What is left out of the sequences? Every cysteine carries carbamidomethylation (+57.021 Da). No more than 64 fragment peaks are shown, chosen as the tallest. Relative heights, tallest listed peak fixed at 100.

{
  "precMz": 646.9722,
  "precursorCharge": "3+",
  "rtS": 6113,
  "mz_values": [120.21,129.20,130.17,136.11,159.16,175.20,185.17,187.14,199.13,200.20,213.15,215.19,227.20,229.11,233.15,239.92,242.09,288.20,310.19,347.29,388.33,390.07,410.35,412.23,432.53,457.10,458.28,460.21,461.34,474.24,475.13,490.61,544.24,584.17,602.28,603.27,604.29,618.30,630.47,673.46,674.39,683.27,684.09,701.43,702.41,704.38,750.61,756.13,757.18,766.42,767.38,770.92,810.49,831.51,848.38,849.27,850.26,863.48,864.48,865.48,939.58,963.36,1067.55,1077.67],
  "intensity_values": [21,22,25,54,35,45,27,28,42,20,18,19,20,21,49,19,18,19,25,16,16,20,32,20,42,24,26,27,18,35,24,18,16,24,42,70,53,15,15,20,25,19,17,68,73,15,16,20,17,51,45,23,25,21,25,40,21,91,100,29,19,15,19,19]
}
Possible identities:
#1 EYHGDVFIDPYEWLR (confidence 99%)
Modifications: none | Molecular formula: C92H123N21O26 | Calculated mass: 1937.8948 Da | Error: -0.0 ppm | Matched intensity: 35% | Protein match: Protease 2 (MSMEG_5839, A0R4H9) | Location: 20-34 | Organism: Mycolicibacterium smegmatis | Order taken from the database: E1-D5, I8-D9
Explained peaks: 120.21 [imm. F]; 136.11 [imm. Y]; 159.16 [imm. W]; 175.20 [y1]; 288.20 [y2]; 412.23 [b3-H2O]; 432.53 [y6++]; 474.24 [y3]; 584.17 [b5-H2O]; 602.28 [b5]; 603.27 [y4]; 683.27 [b6-H2O]; 701.43 [b6]; 766.42 [y5]; 848.38 [b7]; 863.48 [y6]

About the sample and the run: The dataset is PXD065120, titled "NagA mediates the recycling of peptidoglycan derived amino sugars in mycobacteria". The material is from Mycolicibacterium smegmatis. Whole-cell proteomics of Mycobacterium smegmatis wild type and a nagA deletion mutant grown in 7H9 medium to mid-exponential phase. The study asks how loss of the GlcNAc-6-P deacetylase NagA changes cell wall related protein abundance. Conditions of this sample: material: whole cells; medium: Middlebrook 7H9; time: mid-exponential phase (OD600 0.8); genotype: nagA deletion mutant. Digestion: trypsin. The mass spectrometer used for acquisition was Orbitrap Fusion. Fragment m/z values are accurate only to about 0.5.